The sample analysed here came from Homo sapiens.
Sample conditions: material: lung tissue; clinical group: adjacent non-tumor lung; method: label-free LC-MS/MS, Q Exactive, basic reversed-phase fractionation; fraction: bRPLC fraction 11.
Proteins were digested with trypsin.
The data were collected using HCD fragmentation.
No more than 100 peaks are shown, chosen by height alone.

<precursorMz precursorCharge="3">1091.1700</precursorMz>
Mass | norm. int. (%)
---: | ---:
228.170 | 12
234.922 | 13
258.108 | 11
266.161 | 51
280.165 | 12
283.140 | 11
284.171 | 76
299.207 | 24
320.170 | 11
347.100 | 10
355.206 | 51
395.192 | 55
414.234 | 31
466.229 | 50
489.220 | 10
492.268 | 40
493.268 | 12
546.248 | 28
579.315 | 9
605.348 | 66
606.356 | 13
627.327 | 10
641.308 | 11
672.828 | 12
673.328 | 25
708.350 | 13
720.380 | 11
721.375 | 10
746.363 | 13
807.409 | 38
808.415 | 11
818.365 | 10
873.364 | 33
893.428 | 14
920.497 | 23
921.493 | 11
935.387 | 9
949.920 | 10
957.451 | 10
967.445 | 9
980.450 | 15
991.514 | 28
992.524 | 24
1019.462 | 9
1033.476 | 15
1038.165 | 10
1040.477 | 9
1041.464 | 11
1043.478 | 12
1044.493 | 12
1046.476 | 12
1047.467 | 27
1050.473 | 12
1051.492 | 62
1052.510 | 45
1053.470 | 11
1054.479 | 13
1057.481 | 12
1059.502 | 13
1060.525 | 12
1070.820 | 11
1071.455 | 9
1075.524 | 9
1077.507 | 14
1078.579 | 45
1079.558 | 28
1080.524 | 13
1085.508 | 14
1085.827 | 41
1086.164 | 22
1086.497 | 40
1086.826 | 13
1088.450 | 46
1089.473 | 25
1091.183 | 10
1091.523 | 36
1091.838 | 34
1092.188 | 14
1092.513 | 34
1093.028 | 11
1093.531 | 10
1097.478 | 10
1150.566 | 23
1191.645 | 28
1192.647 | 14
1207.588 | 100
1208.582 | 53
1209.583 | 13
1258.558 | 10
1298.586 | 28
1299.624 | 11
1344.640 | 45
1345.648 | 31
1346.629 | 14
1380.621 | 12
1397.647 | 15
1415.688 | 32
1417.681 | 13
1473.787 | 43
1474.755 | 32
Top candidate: (carb)-RGGIC(cam)NGDGGTPLVC(cam)EGLAHGVASFSLGPC(cam)GR
Probability correct: 90%
Theoretical neutral mass: 3270.5081 Da
Mass error: -6.1 ppm
Measured neutral mass: 3270.488 Da
Residues whose order the peaks leave open: R1-D8, G9-T11, P12-L13, C15-L18, S26-L27, P29-R32
Annotation: 347.100 -> int C(cam)EG | 489.220 -> y4 | 546.248 -> y5 | 672.828 -> y13++ | 708.350 -> y14++ | 746.363 -> y7 | 873.364 -> b8 | 893.428 -> y8 | 980.450 -> y9 | 1033.476 -> y10-H2O | 1051.492 -> y10 | 1085.508 -> precursor-NH3+++ | 1088.450 -> b11 | 1150.566 -> y11 | 1207.588 -> y12 | 1208.582 -> y12 13C | 1209.583 -> y12 13C2 | 1298.586 -> b13 | 1344.640 -> y13 | 1345.648 -> y13 13C | 1380.621 -> b14-NH3 | 1397.647 -> b14 | 1415.688 -> y14